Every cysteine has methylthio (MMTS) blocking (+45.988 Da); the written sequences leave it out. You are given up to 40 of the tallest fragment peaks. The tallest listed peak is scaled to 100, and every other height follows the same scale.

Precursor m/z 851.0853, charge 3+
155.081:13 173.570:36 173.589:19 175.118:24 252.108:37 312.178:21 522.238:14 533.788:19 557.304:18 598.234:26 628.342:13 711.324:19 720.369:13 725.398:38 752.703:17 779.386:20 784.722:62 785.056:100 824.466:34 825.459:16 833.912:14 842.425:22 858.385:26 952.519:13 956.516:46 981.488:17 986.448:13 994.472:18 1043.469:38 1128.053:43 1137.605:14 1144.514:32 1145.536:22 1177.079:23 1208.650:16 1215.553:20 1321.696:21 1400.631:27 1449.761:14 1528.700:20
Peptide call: AGAPPGLFNVVQGGAATGQFLCHHR
Conf.: very high
Elemental formula: C112H171N35O30S2
Mass error: -1.2 ppm
Share of listed intensity explained: 52%
Bond coverage: 15 of 24
Source protein: 4-trimethylaminobutyraldehyde dehydrogenase (Aldh9a1, Q9JLJ2)
Residues: 199-223
Species: Mus musculus
Precursor neutral mass: 2550.234 Da
Peaks accounted for: {"785.056": "y22^3 iso1", "784.722": "y22^3", "1128.053": "y21^2", "1043.469": "y8", "1144.514": "y9", "1400.631": "y13", "858.385": "y6", "598.234": "y4", "175.118": "y1", "312.178": "y2", "1215.553": "y10", "1528.700": "y14", "711.324": "y5", "994.472": "y18^2", "1208.650": "b13", "522.238": "y8^2", "628.342": "int. PGLFNV", "986.448": "y7"}

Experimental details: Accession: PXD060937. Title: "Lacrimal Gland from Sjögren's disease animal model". Species: Mus musculus. Recorded for this sample: material: lacrimal gland; strain: BALB/c; health: healthy control; time: 38 weeks of age; extract: urea lysate, S-Trap tryptic digest. The digestion used trypsin. Peptides were fragmented with HCD and the spectra were recorded on Orbitrap Fusion ETD.